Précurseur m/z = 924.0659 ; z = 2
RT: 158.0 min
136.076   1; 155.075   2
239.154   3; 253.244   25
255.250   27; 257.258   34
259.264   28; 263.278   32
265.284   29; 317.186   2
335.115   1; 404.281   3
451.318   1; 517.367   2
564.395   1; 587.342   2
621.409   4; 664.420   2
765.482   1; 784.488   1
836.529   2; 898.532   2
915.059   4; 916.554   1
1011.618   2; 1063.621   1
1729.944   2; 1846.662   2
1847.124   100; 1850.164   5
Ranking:
- (tmtpro)-VLFTALNYGLK(tmtpro): probable, 90%
Modified residues: a TMTpro tag on the N-terminus and a TMTpro tag on K11 | Molecular formula: C76[13C]14H145N15[15N]4O21 | Theoretical neutral mass: 1846.1214 Da | Precursor error: -2.2 ppm | Bond coverage: 8 of 10 | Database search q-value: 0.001 | Neutral mass: 1846.117 Da | Order not shown by the fragments: F3-T4, Y8-G9
Interpreted peaks: y1 (451.318), y2 (564.395), y4 (784.488), y5 (898.532), y6 (1011.618), b1 (404.281), b2 (517.367), b4 (765.482), b5 (836.529), precursor-H2O(2+) (915.059), precursor (1847.124), immonium Y (136.076)

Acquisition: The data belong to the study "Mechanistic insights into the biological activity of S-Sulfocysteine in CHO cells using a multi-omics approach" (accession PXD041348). This sample is of Cricetulus griseus origin. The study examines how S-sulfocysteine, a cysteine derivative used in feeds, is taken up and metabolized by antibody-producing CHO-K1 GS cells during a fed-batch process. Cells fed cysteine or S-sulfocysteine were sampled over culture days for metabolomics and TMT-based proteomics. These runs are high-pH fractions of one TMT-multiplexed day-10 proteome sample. The sample: run type: fraction series; strain: CHO-K1 GS; material: cells; extract: tryptic peptides, high pH reversed-phase fraction; fraction: fraction 4. For digestion, trypsin was used. Acquired on timsTOF Pro.